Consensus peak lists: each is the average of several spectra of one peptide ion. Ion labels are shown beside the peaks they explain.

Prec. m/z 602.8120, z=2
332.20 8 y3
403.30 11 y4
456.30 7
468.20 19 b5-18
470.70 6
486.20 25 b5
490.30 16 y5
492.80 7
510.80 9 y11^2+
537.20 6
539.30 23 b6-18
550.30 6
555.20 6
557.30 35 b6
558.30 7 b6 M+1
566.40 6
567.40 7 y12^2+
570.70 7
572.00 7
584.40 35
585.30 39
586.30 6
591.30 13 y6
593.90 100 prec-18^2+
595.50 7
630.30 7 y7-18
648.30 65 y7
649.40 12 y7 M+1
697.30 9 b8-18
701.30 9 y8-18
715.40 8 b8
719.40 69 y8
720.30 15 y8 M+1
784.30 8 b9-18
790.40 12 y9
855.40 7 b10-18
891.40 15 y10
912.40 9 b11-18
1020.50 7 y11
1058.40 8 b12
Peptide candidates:
#1 ALETAAGTSAGQK, secure, 99%
Share of listed intensity explained: 79% | Bonds covered: 11 of 12 | Organism: Schizosaccharomyces pombe | Order not shown by the fragments: G11-Q12

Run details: In terms of species, the sample is from Schizosaccharomyces pombe. Acquired with CID fragmentation. Fragment tolerance: 0.5 m/z.